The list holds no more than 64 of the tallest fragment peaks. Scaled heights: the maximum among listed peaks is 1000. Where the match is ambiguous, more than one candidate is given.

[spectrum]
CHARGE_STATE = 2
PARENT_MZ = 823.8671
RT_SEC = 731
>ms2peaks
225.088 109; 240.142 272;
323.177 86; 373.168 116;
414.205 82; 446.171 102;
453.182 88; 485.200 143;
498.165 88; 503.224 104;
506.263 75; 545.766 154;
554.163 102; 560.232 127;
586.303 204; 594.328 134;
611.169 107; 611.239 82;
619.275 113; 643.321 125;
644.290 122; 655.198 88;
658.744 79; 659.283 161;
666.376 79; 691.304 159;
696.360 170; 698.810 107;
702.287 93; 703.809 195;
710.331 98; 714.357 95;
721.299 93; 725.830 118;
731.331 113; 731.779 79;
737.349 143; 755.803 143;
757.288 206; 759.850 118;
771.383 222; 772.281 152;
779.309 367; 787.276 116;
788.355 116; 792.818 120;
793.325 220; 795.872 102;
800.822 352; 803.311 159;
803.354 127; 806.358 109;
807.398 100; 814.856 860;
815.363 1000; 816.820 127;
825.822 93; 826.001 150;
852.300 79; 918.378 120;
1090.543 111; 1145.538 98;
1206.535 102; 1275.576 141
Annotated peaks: 586.303 y6, 643.321 y7 +G, 714.357 y8 +A, 771.383 y9 +G, 1145.538 y13, 373.168 b3 +EKD, 702.287 b15(2+), 814.856 precursor-H2O(2+), 815.363 precursor-NH3(2+)
Best candidate: EKDESGTEGAGGGPMPK
Chance of being right: 90%
Formula: C66H107N19O28S
Matched intensity: 28%
Backbone bonds with an ion: 7 of 16
Residues the ladder does not order: E1-D3, S5-E8, G12-M15, P16-K17

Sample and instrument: This sample is of Flavobacterium sp. F52 origin. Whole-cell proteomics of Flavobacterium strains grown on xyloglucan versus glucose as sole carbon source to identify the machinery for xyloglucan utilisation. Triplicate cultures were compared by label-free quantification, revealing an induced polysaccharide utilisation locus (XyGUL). The proteins underwent trypsin digestion. The measurements were made on Orbitrap Fusion.